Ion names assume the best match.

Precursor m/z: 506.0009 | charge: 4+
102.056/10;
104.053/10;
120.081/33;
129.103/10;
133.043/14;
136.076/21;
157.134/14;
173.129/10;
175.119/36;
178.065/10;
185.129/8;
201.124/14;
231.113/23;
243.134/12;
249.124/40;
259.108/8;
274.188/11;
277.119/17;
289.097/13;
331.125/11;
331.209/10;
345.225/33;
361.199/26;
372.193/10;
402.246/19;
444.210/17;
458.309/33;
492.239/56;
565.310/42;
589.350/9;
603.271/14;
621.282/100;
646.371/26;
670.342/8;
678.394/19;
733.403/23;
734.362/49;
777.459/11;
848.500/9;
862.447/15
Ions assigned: y1 +R = 175.119, y2 +V = 274.188, y3 +A = 345.225, y4 +L = 458.309, y5 +M = 589.350, y6 +G = 646.371, y7 +S = 733.403, y8 +E = 862.447, b2 +IS = 201.124, b5 +GAD = 444.210, a2 = 173.129, int(SGAD) = 331.125, imm. E = 102.056, imm. M = 104.053, imm. C(cam) = 133.043
Leading candidate: ISGADINSIC(cam)QESGMLAVR (prob. 0.99)
From protein: 26S proteasome regulatory subunit 6B (PSMC4, P43686) | Taxon: Homo sapiens | Measured neutral mass: 2019.974 Da | Residues whose order the peaks leave open: I1-S2, G3-D5, I6-Q11

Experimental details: Derived from Homo sapiens. Experimental condition: material: bladder tissue; method: LC-MS/MS, Q Exactive HF. Protein digestion was performed with trypsin. Fragmented using HCD.